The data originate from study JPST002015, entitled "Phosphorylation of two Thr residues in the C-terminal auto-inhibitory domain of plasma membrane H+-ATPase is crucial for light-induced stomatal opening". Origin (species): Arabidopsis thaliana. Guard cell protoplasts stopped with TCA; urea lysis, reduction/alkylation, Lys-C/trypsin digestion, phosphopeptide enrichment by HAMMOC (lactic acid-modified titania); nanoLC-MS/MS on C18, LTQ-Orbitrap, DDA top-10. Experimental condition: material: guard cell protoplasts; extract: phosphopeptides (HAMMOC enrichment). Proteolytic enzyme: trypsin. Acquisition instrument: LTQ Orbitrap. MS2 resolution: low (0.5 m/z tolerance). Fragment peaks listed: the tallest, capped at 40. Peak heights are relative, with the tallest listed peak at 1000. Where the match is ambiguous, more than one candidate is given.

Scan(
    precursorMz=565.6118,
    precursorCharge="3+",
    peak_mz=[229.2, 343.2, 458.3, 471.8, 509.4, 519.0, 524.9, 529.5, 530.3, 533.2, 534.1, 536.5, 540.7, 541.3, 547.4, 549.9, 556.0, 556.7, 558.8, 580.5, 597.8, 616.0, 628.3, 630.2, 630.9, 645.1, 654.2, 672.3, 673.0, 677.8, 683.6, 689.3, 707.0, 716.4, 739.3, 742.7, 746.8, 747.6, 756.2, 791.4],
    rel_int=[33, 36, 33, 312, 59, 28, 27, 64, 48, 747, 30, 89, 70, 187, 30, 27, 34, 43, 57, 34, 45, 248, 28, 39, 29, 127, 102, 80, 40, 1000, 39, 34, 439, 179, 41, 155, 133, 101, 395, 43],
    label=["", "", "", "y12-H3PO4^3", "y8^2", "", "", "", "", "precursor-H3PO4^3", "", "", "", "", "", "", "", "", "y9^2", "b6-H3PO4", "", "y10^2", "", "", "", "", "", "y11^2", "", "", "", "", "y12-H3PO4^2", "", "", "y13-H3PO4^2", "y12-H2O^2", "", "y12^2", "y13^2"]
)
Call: LAS[+79.9663]INVENVETNRR - probable
Modifications: phosphorylation on S3
Precursor mass error: -0.8 ppm
Matched intensity: 51%
Cleavages seen: 6 of 13
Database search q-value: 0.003
Precursor neutral mass: 1693.814 Da
Stretches of unproven order: E7-R14